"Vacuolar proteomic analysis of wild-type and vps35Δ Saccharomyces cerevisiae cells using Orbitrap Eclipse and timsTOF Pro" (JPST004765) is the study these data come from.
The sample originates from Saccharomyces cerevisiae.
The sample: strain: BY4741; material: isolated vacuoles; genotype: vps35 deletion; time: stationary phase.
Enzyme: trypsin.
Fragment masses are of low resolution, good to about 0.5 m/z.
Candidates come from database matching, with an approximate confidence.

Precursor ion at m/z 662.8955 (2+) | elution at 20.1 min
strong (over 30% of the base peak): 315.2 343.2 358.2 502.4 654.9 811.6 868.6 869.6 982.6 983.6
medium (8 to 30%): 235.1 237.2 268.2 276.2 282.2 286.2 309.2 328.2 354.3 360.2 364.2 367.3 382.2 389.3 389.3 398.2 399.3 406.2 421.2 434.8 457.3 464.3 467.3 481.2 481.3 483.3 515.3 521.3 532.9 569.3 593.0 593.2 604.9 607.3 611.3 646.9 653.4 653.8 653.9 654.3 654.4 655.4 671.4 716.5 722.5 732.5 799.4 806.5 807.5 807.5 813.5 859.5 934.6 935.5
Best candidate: VSGVNGPLVILEK
Confidence in the match: 0.99
Modified residues: none
Theoretical neutral mass: 1323.7762 Da
Mass error: +0.2 ppm
Explained intensity: 39%
Bond coverage: 7 of 12
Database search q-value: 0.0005
Specificity: one end was not made by the enzyme
Marked peaks: 276.2 = y2, 315.2 = a4, 343.2 = b4, 358.2 = y6 2+, 389.3 = y3, 434.8 = y8 2+, 457.3 = b5, 502.4 = y4, 611.3 = b7, 653.9 = parent-H2O 2+, 806.5 = b9-NH3, 811.6 = y7, 868.6 = y8, 982.6 = y9, 983.6 = y9 M+1